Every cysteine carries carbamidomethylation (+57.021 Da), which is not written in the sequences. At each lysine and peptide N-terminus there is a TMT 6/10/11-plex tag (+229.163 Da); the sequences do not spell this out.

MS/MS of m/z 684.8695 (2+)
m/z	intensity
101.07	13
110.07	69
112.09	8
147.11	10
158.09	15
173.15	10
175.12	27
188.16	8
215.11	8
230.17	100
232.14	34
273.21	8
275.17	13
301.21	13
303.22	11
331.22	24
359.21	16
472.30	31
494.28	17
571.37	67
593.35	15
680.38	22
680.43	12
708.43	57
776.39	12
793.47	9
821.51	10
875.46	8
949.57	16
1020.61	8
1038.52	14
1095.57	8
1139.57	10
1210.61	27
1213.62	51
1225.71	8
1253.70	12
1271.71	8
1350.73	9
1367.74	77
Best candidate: TYVSLSQEGR (prob. 99%)
Modified residues: only the fixed ones
Bond coverage: 7 of 9
Source protein: Cytosolic acyl coenzyme A thioester hydrolase (ACOT7, O00154)
Neutral mass: 1367.724 Da
Termini: one end was not made by the enzyme
Order not fixed by the main ion series: S6-E8
Peaks accounted for: 101.07 (Q immonium); 112.09 (R-NH3 immonium); 158.09 (y1-NH3); 175.12 (y1); 215.11 (y2-NH3); 230.17 (intact tag); 232.14 (y2); 303.22 (a1); 331.22 (b1); 494.28 (b2); 593.35 (b3); 680.38 (b4); 776.39 (y7); 793.47 (b5); 875.46 (y8); 1038.52 (y9)

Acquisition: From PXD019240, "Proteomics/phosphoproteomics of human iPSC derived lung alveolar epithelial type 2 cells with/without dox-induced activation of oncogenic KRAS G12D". The sample comes from Homo sapiens. Sample details: strain: iPSC line with NKX2-1 GFP and SFTPC tdTomato reporters; material: iPSC-derived alveolar epithelial type 2 cells; genotype: doxycycline-inducible KRAS G12D in AAVS1; extract: whole proteome; tmt mix: doxycycline vs vehicle. The digestion used trypsin. Spectra from Q Exactive HF-X. Processing: isotope clusters collapsed and converted to charge 1; other peaks left as measured.